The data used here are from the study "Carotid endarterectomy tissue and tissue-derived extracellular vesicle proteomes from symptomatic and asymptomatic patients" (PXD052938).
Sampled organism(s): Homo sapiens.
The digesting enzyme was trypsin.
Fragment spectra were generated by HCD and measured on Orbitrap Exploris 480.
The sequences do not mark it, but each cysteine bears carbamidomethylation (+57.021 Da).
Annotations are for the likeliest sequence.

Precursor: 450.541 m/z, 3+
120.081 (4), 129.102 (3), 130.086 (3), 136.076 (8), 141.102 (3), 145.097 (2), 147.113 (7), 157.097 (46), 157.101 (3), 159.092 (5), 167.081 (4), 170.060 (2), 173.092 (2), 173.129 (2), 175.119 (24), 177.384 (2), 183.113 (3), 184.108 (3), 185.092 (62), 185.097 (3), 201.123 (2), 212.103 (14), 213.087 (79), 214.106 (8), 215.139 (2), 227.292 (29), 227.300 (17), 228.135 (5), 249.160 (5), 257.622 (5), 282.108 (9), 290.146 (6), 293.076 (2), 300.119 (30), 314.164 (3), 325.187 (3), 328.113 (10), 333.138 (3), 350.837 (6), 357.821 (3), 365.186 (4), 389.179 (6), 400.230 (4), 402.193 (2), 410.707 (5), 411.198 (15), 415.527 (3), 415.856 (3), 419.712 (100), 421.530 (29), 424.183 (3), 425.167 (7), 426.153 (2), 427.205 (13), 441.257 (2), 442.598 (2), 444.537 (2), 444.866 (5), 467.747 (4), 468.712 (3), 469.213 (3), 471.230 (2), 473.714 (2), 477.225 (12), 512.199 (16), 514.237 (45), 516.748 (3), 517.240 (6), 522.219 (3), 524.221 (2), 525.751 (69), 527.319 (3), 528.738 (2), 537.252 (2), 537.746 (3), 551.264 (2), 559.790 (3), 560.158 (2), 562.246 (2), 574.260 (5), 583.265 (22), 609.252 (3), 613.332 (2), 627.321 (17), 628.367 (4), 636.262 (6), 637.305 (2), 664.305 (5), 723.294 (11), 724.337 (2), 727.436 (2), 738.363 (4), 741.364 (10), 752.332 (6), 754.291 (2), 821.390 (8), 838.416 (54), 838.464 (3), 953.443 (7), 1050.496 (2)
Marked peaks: 419.712: y7 2+, 213.087: internal PD, 525.751: y9 2+, 185.092: b2, 838.416: y7, 157.097: a2, 514.237: y4, 300.119: b3, 421.530: y11 3+, 175.119: y1, 583.265: y10 2+, 627.321: y5, 512.199: b5, 411.198: y7-NH3 2+, 212.103: internal PN, 427.205: y3, 477.225: y8 2+, 723.294: b7, 741.364: y6, 328.113: internal DPD, 282.108: b3-H2O, 214.106: y3 2+, 821.390: y7-NH3, 953.443: y8, 425.167: internal PDPD, 636.262: internal PDPDPN, 389.179: y10 3+, 517.240: y9-NH3 2+, 290.146: y2, 350.837: y9 3+, 574.260: y10-H2O 2+, 410.707: y7-H2O 2+, 444.866: precursor-NH3 3+, 664.305: internal PNLSHD, 228.135: internal NL, 257.622: y4 2+, 167.081: b2-H2O, 516.748: y9-H2O 2+, 522.219: internal PDPDP, 609.252: b6, 469.213: y8-NH3 2+ iso1, 184.108: internal PN-CO, 325.187: internal PNL, 468.712: y8-NH3 2+, 424.183: internal PDPN, 314.164: y5 2+, 183.113: internal LS-H2O, 444.537: precursor-H2O 3+, 173.129: internal LS-CO, 201.123: internal LS, 1050.496: y9, 724.337: y6-NH3
Call: SPDPDPNLSHDR (98%)
Monoisotopic mass: 1348.6008 Da; Bonds covered: 11 of 11; From protein: Synaptopodin-2 (SYNPO2, Q9UMS6); Organism: Homo sapiens; Neutral mass: 1348.601 Da